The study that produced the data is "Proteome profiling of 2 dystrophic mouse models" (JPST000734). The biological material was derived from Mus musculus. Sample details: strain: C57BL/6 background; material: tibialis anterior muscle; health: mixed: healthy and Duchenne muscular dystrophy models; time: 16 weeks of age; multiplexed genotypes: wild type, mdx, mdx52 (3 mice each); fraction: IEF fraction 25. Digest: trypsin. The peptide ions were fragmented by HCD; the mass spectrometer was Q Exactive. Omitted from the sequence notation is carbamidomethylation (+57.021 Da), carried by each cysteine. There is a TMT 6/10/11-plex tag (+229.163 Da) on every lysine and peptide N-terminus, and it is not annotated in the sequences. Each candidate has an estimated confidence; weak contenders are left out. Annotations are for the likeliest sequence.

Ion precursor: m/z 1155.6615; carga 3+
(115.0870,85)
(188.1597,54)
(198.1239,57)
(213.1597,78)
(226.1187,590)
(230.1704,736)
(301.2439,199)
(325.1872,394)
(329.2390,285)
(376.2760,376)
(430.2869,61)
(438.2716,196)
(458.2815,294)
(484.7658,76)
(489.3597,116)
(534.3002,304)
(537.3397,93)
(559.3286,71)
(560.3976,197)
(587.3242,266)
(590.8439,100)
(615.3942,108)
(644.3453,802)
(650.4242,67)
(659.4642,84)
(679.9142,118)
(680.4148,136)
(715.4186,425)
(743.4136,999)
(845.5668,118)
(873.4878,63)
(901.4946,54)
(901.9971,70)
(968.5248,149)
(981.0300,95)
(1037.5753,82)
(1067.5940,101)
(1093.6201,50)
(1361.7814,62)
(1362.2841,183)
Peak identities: [(198.1239, "int. PQ-CO"), (213.1597, "int. VL"), (226.1187, "int. PQ"), (230.1704, "intact tag"), (301.2439, "a1"), (325.1872, "int. VPQ"), (329.2390, "b1"), (376.2760, "y1"), (430.2869, "a2"), (438.2716, "int. PQVL"), (458.2815, "b2"), (489.3597, "y2"), (537.3397, "int. PQVLV"), (559.3286, "a3"), (560.3976, "y3"), (587.3242, "b3"), (615.3942, "y9^2"), (644.3453, "b4"), (650.4242, "int. PQVLVL"), (659.4642, "y4"), (679.9142, "y10^2"), (680.4148, "y10^2+i"), (715.4186, "a5"), (743.4136, "b5"), (845.5668, "y6"), (901.4946, "y15^2"), (901.9971, "y15^2+i"), (968.5248, "b7"), (1067.5940, "b8"), (1093.6201, "y19^2"), (1361.7814, "y24^2"), (1362.2841, "y24^2+i")]
Sequence: VEEGVPQVLVLISAGPSSDEIRDSVVALK
Confidence: 0.99
Mods: only the fixed ones
Theoretical neutral mass: 3463.9543 Da
Precursor mass error: +2.4 ppm
Share of listed intensity explained: 90%
Cleavages seen: 16 of 28
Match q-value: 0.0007
Protein match: Collagen alpha-3(VI) chain (Col6a3, E9PWQ3)
Neutral mass: 3463.963 Da